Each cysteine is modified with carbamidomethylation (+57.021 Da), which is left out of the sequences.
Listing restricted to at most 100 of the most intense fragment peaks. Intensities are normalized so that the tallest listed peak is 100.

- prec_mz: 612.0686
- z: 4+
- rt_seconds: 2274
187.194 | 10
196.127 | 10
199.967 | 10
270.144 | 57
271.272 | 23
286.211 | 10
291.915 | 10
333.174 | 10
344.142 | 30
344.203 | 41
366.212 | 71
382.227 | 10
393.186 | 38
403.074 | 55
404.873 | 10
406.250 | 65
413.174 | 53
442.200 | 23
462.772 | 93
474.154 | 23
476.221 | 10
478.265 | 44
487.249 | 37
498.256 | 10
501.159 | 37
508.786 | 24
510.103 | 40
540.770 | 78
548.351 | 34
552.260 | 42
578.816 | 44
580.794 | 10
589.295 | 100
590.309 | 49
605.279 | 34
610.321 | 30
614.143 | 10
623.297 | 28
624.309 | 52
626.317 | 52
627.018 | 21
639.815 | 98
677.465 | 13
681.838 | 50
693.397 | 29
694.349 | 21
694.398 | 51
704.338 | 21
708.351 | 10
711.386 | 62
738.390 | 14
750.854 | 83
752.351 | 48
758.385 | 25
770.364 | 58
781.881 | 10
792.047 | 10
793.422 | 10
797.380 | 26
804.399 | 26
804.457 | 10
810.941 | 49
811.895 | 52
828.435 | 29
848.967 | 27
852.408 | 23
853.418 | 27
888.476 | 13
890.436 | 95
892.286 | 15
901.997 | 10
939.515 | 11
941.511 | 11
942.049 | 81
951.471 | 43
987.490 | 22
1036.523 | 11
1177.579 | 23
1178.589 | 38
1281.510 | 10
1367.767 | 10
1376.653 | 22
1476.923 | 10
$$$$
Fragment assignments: [(333.17, "y3"), (487.25, "y5"), (540.77, "y10²⁺"), (580.79, "y11-NH3²⁺"), (589.30, "y11²⁺"), (624.31, "y6"), (626.32, "b12-NH3²⁺"), (639.82, "y12²⁺"), (693.40, "b7-H2O"), (852.41, "y8"), (939.52, "b9"), (1177.58, "y11"), (1376.65, "y13-NH3")]
Interpretation: IDVKGPTLDIDTPDIDIHGPEGK (0.90)
Modified residues: none
Theoretical neutral mass: 2444.2435 Da
Precursor mass error: +0.7 ppm
Explained intensity: 20%
Backbone bonds with an ion: 8 of 22
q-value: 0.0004
Observed mass: 2444.245 Da
Residues the ladder does not order: I1-D9, I10-D11, D14-I15, D16-I17, G19-P20, E21-K23

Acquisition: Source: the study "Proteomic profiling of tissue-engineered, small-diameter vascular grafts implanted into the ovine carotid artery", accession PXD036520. Taxon: Ovis aries. Cleaved with trypsin. MS/MS acquired on timsTOF Pro.